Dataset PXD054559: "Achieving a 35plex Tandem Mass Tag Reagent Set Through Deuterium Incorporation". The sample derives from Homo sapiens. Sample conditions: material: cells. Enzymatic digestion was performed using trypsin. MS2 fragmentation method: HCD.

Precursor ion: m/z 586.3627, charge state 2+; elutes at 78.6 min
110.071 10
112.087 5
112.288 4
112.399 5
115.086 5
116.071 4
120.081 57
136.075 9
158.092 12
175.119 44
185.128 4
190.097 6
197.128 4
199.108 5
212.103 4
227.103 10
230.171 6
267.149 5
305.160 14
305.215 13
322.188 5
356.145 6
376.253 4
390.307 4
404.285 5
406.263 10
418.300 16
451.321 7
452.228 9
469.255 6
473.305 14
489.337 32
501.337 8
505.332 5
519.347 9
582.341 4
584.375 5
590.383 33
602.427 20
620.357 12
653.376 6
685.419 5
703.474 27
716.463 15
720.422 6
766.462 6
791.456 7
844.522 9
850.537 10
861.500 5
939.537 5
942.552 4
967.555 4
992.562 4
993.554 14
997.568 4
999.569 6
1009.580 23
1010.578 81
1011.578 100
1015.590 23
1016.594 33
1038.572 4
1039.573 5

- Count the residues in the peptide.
  The peptide is 7 residues long.

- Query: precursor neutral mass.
  1170.711 Da [(m/z − 1.00728) × 2].

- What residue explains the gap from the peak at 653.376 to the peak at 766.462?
  It works out to 113.086, which fits leucine or isoleucine (L/I) (residue mass 113.084).

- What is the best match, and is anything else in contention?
  (tmtpro)-TIALFFR, probability 0.99

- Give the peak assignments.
  175.119 y1; 322.188 y2; 469.255 y3; 582.341 y4; 653.376 y5; 766.462 y6; 406.263 b1; 519.347 b2; 590.383 b3; 703.474 b4; 850.537 b5; 158.092 y1-NH3; 305.160 y2-NH3; 452.228 y3-NH3; 501.337 b2-H2O; 112.087 immonium R-NH3; 120.081 immonium F; 305.215 tag ion

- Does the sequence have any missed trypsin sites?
  Missed sites: 0.

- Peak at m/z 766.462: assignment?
  The identity of the m/z 766.462 peak is y6: the last 6 residues (IALFFR), charge 1+.

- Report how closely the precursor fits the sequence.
  Expected m/z 586.3616; deviation +1.9 ppm.

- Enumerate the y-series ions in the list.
  y1, y2, y3, y4, y5 and y6.